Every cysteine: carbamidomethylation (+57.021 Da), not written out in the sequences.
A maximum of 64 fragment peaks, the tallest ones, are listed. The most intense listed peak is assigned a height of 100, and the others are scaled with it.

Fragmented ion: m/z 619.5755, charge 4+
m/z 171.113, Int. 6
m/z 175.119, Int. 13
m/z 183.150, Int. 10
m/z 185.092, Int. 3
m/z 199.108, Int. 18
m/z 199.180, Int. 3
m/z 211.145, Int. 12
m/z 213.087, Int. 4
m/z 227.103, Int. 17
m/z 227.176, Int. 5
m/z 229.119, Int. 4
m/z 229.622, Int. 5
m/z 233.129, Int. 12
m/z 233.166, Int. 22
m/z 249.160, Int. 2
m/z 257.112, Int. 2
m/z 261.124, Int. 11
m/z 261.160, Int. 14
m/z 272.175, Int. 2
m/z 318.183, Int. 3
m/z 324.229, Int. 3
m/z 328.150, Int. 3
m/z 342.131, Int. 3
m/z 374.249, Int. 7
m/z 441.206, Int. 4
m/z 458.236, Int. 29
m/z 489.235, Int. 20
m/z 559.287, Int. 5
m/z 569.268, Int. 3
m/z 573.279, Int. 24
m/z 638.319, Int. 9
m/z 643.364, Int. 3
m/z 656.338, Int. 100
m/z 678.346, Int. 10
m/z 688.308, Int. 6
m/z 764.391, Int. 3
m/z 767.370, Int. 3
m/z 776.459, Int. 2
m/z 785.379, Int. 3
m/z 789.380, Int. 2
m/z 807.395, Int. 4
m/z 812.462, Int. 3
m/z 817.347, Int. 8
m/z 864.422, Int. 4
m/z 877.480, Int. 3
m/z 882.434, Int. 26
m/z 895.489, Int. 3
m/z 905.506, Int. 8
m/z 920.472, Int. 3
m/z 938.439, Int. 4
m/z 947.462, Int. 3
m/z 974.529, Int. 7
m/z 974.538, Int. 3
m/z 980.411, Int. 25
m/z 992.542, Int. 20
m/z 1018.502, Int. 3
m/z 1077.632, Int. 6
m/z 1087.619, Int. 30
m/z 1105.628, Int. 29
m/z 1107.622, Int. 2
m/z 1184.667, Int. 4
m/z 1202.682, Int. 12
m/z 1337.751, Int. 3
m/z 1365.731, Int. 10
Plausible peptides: {"PLITTIHESLPYIDPEPTPADR": "near certain, 99%"}
Monoisotopic mass: 2474.2693 Da
Backbone bonds with an ion: 12 of 21
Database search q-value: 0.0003
Protein match: BCAS2 protein (SMACR_03234, A0A8S8ZWN6)
Labelled peaks: 171.113: int(PT-CO); 175.119: y1; 183.150: a2; 185.092: int(DP-CO); 199.108: int(PT); 199.180: int(LI-CO); 211.145: b2; 213.087: int(DP); 227.103: int(PE); 227.176: int(LI); 229.119: int(ID); 229.622: y4^2; 233.129: int(PY-CO); 261.124: int(PY); 324.229: b3; 328.150: int(EPT); 342.131: int(DPE); 441.206: y4-NH3; 458.236: y4; 489.235: int(PYID); 559.287: y5; 656.338: y6; 767.370: y7-H2O; 785.379: y7; 864.422: y8-H2O; 882.434: y8; 905.506: b8; 974.529: b9-H2O; 992.542: b9; 1077.632: a10; 1087.619: b10-H2O; 1105.628: b10; 1184.667: b11-H2O; 1202.682: b11

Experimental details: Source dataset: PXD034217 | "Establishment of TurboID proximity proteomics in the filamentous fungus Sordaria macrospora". The biological material was derived from Sordaria macrospora. Sample conditions: material: mycelium; medium: Sordaria Westergaard's medium with 50 nM biotin and 40 mg/L arginine; time: 4 days growth; treatment: biotin boost 10 µM, 30 min; extract: biotin affinity purification (Strep-Tactin). The proteins had been digested by trypsin. Source instrument: Q Exactive HF. The peak lists were processed by MaxQuant, which moves fragments of known charge to their 1+ m/z.